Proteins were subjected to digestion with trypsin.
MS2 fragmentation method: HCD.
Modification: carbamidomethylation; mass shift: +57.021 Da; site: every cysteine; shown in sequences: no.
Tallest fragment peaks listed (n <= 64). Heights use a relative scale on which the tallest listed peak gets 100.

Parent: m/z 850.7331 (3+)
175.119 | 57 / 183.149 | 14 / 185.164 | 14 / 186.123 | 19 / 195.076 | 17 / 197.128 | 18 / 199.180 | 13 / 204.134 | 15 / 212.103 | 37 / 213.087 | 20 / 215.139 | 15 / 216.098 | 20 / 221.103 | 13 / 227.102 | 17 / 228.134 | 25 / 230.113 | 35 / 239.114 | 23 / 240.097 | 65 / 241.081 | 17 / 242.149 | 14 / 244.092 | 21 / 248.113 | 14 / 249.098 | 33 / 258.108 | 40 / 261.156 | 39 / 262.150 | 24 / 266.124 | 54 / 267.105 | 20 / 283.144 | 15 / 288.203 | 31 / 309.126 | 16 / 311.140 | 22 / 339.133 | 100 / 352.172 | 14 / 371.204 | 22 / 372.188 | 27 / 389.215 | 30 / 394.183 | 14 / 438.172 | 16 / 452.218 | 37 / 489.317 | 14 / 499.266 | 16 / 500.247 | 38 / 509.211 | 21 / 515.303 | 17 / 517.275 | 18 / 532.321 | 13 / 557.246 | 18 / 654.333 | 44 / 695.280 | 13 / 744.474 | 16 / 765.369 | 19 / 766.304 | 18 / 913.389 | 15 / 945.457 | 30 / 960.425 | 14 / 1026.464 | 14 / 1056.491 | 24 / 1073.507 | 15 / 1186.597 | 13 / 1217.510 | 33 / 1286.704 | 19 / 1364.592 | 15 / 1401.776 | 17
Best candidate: (fo)-FYLAGNHEQEFLQYQHQQGGK
Confidence: 0.85
Could also be: something else (prob. 0.15)
Modifications: formylation on the N-terminus
Backbone bonds with an ion: 12 of 20
Stretches of unproven order: F1-Y2, A4-E8, Q9-E10, Y14-Q15, G20-K21
Annotation: 204.134 (y2 +GK), 261.156 (y3 +G), 389.215 (y4 +Q), 517.275 (y5 +Q), 654.333 (y6 +H), 945.457 (y8 +YQ), 1073.507 (y9 +Q), 1186.597 (y10 +L), 339.133 (b2 +(fo)-FY), 452.218 (b3 +L), 960.425 (b8), 1217.510 (b10 +QE), 1364.592 (b11 +F), 186.123 (y2-H2O), 371.204 (y4-H2O), 372.188 (y4-NH3), 500.247 (y5-NH3), 765.369 (y7-NH3), 1056.491 (y9-NH3), 311.140 (a2), 242.149 (internal LAG), 394.183 (internal QHQ), 438.172 (internal GNHE), 509.211 (internal NHEQ), 557.246 (internal QYQH)